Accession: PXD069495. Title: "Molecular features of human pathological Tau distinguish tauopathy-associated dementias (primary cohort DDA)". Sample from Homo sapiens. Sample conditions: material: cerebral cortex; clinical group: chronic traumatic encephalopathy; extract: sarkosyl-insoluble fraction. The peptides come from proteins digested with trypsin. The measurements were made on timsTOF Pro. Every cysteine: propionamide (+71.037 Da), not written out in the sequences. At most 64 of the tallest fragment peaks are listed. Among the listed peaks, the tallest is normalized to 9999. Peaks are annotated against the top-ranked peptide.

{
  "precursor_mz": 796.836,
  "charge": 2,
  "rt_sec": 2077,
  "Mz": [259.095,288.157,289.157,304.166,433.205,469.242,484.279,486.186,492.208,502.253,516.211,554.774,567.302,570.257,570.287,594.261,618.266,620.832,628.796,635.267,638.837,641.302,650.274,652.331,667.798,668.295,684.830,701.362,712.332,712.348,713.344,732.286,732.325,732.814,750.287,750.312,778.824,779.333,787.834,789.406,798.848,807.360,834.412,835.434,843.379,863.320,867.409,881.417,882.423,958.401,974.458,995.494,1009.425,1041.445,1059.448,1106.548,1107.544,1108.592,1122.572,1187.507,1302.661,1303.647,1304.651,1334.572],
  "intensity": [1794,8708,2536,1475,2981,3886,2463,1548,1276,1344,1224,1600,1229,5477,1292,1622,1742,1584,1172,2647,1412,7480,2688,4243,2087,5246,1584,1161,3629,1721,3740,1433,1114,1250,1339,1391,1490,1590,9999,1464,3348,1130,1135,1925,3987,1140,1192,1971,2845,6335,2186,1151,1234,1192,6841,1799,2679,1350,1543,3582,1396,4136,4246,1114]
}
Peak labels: b2 (259.095), y2 (304.166), y3 (433.205), internal FQTD (492.208), b4-H2O (516.211), y4 (570.257), y10^2 (594.261), b5 (635.267), y5 (641.302), y11^2 (667.798), y6 (712.332), b6-H2O (732.286), y12^2 (732.325), b6 (750.287), p-H2O^2 (787.834), y7 (843.379), b7-H2O (863.320), y8 (958.401), y9-H2O (1041.445), y9 (1059.448), y10 (1187.507), y11 (1334.572)
ID: EEFQTDMAAHEER
Confidence: secure
Alternative assignments: none in contention
Molecular formula: C65H97N19O26S | Explained intensity: 43% | Bonds covered: 11 of 12 | Protein match: Spectrin alpha chain, non-erythrocytic 1 (SPTAN1, Q13813) | Protein positions: 192-204 | Measured neutral mass: 1591.657 Da | Peptide ends: one end was not made by the enzyme | Residues whose order the peaks leave open: E12-R13